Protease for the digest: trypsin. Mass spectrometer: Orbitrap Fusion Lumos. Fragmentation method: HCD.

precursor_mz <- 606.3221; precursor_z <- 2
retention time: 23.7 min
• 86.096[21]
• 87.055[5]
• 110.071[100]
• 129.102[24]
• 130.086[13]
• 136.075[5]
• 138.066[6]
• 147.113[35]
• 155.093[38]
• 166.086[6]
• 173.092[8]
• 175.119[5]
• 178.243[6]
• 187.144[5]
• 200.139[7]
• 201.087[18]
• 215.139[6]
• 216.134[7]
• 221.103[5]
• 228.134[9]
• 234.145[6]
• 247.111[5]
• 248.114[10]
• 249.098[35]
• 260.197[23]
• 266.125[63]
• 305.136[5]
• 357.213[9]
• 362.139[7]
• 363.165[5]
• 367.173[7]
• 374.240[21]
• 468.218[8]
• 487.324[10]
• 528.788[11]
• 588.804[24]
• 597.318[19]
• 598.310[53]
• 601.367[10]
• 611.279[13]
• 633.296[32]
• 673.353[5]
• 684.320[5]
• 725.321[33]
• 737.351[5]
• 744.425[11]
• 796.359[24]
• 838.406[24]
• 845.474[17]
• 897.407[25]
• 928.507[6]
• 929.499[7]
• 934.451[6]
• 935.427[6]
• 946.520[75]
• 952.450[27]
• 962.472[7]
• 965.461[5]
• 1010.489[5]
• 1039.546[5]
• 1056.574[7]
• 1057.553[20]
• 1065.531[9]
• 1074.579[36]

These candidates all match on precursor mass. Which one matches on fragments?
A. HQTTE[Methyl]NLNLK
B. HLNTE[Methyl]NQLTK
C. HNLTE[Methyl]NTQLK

Result: A, HQTTE[Methyl]NLNLK. The b and y ion matches total 18 for A, 3 for B and 5 for C.

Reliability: 90%
Peaks accounted for: 147.113 y1+, 260.197 y2+, 374.240 y3+, 487.324 y4+, 601.367 y5+, 744.425 y6+, 845.474 y7+, 946.520 y8+, 1074.579 y9+, 266.125 b2+, 367.173 b3+, 468.218 b4+, 611.279 b5+, 725.321 b6+, 363.165 b6++, 838.406 b7+, 952.450 b8+, 1065.531 b9+, 129.102 y1-H2O+, 130.086 y1-NH3+, 357.213 y3-NH3+, 928.507 y8-H2O+, 929.499 y8-NH3+, 1056.574 y9-H2O+, 1057.553 y9-NH3+, 528.788 y9-H2O++, 248.114 b2-H2O+, 249.098 b2-NH3+, 935.427 b8-NH3+, 597.318 precursor-H2O++, 200.139 int NL-CO, 228.134 int NL, 86.096 immonium L/I, 87.055 immonium N, 110.071 immonium H